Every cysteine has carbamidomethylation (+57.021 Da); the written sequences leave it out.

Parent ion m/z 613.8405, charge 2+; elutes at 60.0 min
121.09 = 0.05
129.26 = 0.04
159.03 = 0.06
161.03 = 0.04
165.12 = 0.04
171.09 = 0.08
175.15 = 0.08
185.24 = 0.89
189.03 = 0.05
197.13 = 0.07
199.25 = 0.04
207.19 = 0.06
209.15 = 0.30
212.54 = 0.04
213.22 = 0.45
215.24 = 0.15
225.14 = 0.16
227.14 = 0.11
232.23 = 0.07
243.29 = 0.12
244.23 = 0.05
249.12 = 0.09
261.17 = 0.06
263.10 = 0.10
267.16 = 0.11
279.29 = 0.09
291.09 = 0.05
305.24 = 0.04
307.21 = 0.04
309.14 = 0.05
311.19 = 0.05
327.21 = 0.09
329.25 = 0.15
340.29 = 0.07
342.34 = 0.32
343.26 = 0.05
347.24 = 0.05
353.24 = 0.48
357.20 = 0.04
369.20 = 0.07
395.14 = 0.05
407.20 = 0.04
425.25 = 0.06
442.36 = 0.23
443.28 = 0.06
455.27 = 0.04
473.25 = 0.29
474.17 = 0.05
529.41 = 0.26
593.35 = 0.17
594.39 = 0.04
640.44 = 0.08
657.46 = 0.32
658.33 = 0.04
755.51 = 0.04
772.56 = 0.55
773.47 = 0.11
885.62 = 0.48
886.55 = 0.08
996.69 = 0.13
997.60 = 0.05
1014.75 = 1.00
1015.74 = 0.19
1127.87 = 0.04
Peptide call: VIEIDQSPIGR
P(correct): 99%
Modified residues: none
Elemental formula: C53H91N15O18
Share of listed intensity explained: 61%
Taxon: Deinococcus radiodurans
Measured neutral mass: 1225.666 Da
Order not shown by the fragments: V1-I2, P8-I9
Ion assignments: y1 +R (175.15) | y2 +G (232.23) | y4 +PI (442.36) | y5 +S (529.41) | y6 +Q (657.46) | y6++ (329.25) | y7 +D (772.56) | y8 +I (885.62) | y9 +E (1014.75) | b2 +VI (213.22) | b3 +E (342.34) | b4 +I (455.27) | y2-NH3 (215.24) | y6-NH3 (640.44) | y7-NH3 (755.51) | y9-H2O (996.69) | a2 (185.24) | y4 13C (443.28) | y6 13C (658.33) | y7 13C (773.47) | y8 13C (886.55) | y9 13C (1015.74)

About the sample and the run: The sample was prepared from Deinococcus radiodurans R1 = ATCC 13939 = DSM 20539. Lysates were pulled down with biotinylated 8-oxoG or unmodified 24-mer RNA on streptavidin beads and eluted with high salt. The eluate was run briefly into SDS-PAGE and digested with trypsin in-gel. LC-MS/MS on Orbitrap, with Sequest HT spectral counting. Recorded for this sample: strain: R1 (ATCC 13939); material: whole-cell lysate; genotype: wild type; treatment: 8-oxoG-modified RNA bait; medium: TGY; time: harvested at OD600 0.8; extract: RNA affinity pull-down eluate. Peptides were produced with trypsin as the protease. Note that fragmentation was by HCD. Fragment masses are of low resolution, good to about 0.5 m/z.